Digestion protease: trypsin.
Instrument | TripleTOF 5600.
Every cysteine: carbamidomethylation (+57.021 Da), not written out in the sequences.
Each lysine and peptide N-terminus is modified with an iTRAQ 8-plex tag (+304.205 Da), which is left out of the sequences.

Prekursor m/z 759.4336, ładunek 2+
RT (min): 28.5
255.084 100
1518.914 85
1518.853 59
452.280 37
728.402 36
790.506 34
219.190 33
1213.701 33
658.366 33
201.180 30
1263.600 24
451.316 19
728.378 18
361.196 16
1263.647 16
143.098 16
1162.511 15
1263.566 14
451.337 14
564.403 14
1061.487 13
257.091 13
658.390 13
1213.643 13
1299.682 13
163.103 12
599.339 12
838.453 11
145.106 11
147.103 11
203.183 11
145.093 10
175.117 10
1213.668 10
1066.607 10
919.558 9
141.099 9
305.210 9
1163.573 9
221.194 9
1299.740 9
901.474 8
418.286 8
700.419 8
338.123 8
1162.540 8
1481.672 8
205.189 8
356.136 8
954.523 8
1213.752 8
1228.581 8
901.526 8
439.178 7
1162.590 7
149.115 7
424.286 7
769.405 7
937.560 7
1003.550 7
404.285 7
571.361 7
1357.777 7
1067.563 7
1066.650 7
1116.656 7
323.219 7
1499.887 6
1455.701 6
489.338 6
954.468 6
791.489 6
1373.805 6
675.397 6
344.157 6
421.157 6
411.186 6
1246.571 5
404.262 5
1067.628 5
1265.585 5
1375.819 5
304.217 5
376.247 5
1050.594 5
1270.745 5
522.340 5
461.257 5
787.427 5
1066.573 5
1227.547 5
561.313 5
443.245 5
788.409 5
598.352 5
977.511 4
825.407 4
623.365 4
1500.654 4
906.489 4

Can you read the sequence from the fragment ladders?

The precursor at m/z 759.4336 with charge 2+ has a neutral mass of 1516.853 Da.

y-ion series, C-terminus onward, starting at 19.018 (water plus a proton):
y1 451.316: +432.298 = K(+304.21)
y2 564.403: +113.087 = L/I
y4 790.506: +226.103 = a gap that fits E + P (order open)
y5 919.558: +129.052 = E
y6 1066.607: +147.049 = F
From: last y ion; to: whole peptide (MH+); difference: 451.25 = F with the terminal +304.21

b-ion ladder, read starting at the N-terminus, from a single proton (1.007):
b1 452.280: +451.273 = F with the terminal +304.21
b2 599.339: +147.059 = F
b(n) 1067.563: +468.224 = a gap of unknown composition
From the last b ion up to MH+ less water: 432.29 = K(+304.21)

What the steps support is FFE{226.103}LK; they leave the rest open. L = Leu or Ile.

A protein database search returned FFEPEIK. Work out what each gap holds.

226.103 Da is PE, whose residues add up to 226.095.
Its calculated mass is 1516.875 Da, and the precursor gives 1516.853.

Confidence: 0.98
Peaks accounted for: 452.280: b_1 | 728.402: b_3 | 790.506: y_4 | 451.316: y_1 | 564.403: y_2 | 599.339: b_2 | 1066.607: y_6 | 919.558: y_5 | 305.210: tag ion | 901.526: y_5-H2O | 424.286: a_1 | 571.361: a_2 | 1067.563: b_6